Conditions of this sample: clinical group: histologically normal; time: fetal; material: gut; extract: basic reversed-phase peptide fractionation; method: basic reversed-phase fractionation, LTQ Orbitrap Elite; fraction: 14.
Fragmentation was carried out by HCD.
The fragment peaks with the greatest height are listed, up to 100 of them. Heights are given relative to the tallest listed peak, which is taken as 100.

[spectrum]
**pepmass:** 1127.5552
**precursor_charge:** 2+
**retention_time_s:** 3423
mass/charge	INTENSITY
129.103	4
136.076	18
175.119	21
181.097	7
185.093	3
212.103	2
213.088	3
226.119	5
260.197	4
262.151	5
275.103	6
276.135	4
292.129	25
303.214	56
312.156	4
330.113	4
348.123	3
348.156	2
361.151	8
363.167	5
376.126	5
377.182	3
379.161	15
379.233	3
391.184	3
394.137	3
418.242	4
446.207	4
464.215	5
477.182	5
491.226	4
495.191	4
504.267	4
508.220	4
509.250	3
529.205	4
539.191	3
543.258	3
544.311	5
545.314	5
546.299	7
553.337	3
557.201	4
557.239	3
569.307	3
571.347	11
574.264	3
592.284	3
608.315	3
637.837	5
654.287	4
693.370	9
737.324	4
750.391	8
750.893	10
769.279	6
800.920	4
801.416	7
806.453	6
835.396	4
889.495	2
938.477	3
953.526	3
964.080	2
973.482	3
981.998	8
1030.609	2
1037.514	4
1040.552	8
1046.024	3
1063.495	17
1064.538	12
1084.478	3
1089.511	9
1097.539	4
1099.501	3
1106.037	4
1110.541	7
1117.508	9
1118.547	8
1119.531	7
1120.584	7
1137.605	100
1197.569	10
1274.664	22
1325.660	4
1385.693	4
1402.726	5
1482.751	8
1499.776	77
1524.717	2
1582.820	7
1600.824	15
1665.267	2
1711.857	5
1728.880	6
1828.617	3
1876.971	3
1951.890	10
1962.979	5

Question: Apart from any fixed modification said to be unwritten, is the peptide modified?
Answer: No, none to report.

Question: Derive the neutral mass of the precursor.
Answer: 2253.096 Da, the result of (m/z minus 1.00728) times 2.

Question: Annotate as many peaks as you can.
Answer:
| m/z | ion |
|---|---|
| 175.119 | y1 +R |
| 303.214 | y2 +K |
| 418.242 | y3 +D |
| 546.299 | y4 +Q |
| 693.370 | y5 +F |
| 806.453 | y6 +L |
| 953.526 | y7 +F |
| 1040.552 | y8 +S |
| 1137.605 | y9 +P |
| 569.307 | y9(2+) |
| 1274.664 | y10 +H |
| 637.837 | y10(2+) |
| 1402.726 | y11 +Q |
| 1499.776 | y12 +P |
| 750.391 | y12(2+) |
| 1600.824 | y13 +T |
| 800.920 | y13(2+) |
| 1728.880 | y14 +Q |
| 938.477 | y15(2+) +F |
| 1962.979 | y16 +S |
| 981.998 | y16(2+) |
| 1046.024 | y17(2+) +Q |
| 292.129 | b2 +YQ |
| 379.161 | b3 +S |
| 654.287 | b5 +FQ |
| 1117.508 | b9 |
| 1951.890 | b16 |
| 1120.584 | y9-NH3 |
| 1385.693 | y11-NH3 |
| 1482.751 | y12-NH3 |
| 1582.820 | y13-H2O |
| 1711.857 | y14-NH3 |
| 973.482 | y16-NH3(2+) |
| 1037.514 | y17-NH3(2+) |
| 275.103 | b2-NH3 |
| 361.151 | b3-H2O |
| 508.220 | b4-H2O |
| 737.324 | b6-H2O |
| 1099.501 | b9-H2O |
| 1089.511 | a9 |
| 1118.547 | prec-H2O(2+) |
| 185.093 | internal PS |
| 226.119 | internal PQ |
| 276.135 | internal FQ |
| 363.167 | internal QSF |
| 377.182 | internal FQT |
| 464.215 | internal SFQT |
| 491.226 | internal QSFQ |
| 136.076 | Imm-Y |
| 750.893 | y12(2+) 13C |

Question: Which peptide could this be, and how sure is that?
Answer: YQSFQTPQHPSFLFQDKR 99%

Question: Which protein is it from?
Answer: Galectin-3-binding protein (LGALS3BP, Q08380), residues 458 to 475.